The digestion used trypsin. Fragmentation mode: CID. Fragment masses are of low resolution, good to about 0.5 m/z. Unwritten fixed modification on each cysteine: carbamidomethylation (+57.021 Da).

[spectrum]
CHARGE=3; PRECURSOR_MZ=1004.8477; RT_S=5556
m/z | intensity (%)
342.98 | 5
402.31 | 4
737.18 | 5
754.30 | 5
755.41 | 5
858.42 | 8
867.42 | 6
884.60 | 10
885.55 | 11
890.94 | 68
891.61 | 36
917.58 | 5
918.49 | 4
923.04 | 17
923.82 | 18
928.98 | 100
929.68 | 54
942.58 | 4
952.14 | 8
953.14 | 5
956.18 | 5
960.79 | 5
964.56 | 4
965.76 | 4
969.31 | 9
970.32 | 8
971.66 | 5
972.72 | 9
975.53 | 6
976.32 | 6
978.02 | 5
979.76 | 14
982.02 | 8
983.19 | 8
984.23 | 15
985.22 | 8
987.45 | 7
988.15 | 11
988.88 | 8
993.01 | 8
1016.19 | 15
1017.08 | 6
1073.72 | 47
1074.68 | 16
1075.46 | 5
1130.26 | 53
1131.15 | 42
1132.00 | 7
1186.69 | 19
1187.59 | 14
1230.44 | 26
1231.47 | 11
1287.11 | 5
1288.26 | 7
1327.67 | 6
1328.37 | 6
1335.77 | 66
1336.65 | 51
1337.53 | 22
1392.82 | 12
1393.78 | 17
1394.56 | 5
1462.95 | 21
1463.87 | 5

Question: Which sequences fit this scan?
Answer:
#1 VENPNSLLDQSTALLTLWVDREGENAK (high, 99%)

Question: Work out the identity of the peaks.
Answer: 402.31 -> y7^2 | 952.14 -> y17^2 | 1016.19 -> y18^2 | 1073.72 -> y19^2 | 1130.26 -> y20^2 | 1186.69 -> y21^2 | 1230.44 -> y22^2 | 1287.11 -> y23^2 | 1335.77 -> y24^2 | 890.94 -> y24^3 | 1392.82 -> y25^2 | 928.98 -> y25^3 | 342.98 -> b3 | 754.30 -> b7 | 867.42 -> b8 | 964.56 -> b9-H2O

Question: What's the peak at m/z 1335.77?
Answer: The signal at m/z 1335.77 corresponds to y24^2, namely the last 24 residues (PNSLLDQSTALLTLWVDREGENAK), charge 2+.

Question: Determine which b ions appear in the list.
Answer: b3, b7 and b8.